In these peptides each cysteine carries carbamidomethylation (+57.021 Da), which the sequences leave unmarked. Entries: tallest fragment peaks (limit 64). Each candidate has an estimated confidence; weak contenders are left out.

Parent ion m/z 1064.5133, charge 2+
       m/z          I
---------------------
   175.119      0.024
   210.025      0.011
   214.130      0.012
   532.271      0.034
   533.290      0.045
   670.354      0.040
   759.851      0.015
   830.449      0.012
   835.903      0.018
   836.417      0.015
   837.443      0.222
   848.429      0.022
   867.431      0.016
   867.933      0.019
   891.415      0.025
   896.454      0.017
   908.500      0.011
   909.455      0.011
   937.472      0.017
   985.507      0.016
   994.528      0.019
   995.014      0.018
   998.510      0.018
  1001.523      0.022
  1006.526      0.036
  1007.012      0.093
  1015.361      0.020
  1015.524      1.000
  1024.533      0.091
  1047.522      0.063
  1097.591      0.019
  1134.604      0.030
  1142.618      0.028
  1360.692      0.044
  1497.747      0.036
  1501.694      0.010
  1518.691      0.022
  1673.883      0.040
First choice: no confident match

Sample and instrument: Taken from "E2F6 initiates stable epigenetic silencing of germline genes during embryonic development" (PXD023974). The material is from Mus musculus. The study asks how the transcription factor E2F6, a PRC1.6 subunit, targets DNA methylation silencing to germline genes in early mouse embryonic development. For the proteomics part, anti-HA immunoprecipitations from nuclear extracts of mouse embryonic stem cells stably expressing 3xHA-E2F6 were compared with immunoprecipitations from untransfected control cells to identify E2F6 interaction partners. Conditions of this sample: strain: E14TG2a embryonic stem cells; material: nuclear extract; genotype: 3xHA-E2F6 expressing; treatment: anti-HA immunoprecipitation. Spectra from Q Exactive Plus.